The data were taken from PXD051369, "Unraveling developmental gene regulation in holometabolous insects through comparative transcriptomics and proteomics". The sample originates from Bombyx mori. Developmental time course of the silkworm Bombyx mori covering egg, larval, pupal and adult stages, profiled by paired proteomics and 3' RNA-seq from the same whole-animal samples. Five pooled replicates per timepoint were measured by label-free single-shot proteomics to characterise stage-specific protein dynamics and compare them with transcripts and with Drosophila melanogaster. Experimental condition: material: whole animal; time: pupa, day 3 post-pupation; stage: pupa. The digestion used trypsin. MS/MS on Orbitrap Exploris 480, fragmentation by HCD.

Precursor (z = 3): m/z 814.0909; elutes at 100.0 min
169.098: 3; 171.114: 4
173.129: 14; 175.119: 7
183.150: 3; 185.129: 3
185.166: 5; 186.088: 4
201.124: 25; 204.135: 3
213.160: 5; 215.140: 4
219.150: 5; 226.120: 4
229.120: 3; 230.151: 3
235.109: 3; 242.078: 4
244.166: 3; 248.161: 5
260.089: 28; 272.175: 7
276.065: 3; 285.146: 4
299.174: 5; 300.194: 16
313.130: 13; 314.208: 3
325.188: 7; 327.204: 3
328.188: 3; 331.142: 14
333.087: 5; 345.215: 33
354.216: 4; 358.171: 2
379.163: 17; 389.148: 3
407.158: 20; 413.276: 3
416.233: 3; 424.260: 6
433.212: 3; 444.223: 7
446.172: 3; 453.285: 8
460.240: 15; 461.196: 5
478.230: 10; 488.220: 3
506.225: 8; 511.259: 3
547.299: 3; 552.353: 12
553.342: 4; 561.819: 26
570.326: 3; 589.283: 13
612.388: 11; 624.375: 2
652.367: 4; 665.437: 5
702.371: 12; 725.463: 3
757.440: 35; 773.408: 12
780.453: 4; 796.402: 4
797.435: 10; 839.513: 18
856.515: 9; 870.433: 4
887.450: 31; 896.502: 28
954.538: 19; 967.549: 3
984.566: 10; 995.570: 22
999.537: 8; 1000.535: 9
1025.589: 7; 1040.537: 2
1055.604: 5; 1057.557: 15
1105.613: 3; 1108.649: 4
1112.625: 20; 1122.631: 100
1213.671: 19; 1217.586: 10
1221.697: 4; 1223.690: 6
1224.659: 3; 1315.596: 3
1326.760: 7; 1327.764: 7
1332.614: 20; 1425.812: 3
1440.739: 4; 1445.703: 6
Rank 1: GSWIKPGAVVIDC(+57.02)GINAIEDPTK
How sure: 0.99
Modified residues: carbamidomethylation on C13
Calculated monoisotopic mass: 2439.2468 Da
Error: +1.7 ppm
Explained intensity: 37%
Backbone bonds with an ion: 16 of 22
Protein: C-1-tetrahydrofolate synthase, cytoplasmic (101743494, A0A8R1WIE0)
Location: 222-244
Taxon: Bombyx mori
Order not fixed by the main ion series: G1-W3, K5-A8, T22-K23
Peak assignments: {"y3": 345.215, "y8": 887.450, "b9": 896.502, "b10": 995.570, "y12": 1332.614, "y10": 1057.557, "y4": 460.240, "b3": 331.142, "y5": 589.283, "b3-H2O": 313.130, "y7": 773.408, "y6": 702.371, "b8": 797.435, "y11": 1217.586, "y9": 1000.535, "b4": 444.223, "internal PGAV": 325.188, "y13": 1445.703, "internal PGAVV": 424.260, "b12": 1223.690, "internal INA": 299.174, "y2": 248.161, "internal DC(+57.02)G": 333.087, "b14": 1440.739, "internal KPGA": 354.216, "internal PGA": 226.120, "b11": 1108.649, "y3-NH3": 328.188, "internal IDC(+57.02)": 389.148, "a4": 416.233, "y12-NH3": 1315.596, "y2-H2O": 230.151, "internal VIDC(+57.02)": 488.220, "y3-H2O": 327.204, "internal IDC(+57.02)G": 446.172, "y10-NH3": 1040.537}
Further peaks fit a co-eluting peptide: TVVLTGAQVPIFQPR (2+), giving y1 175.119, b2 201.124, y2 272.175, b3 300.194, b4 413.276, y4 547.299, y6 757.440, y8 984.566, y9 1055.604, y10 1112.625, y11 1213.671, y12 1326.760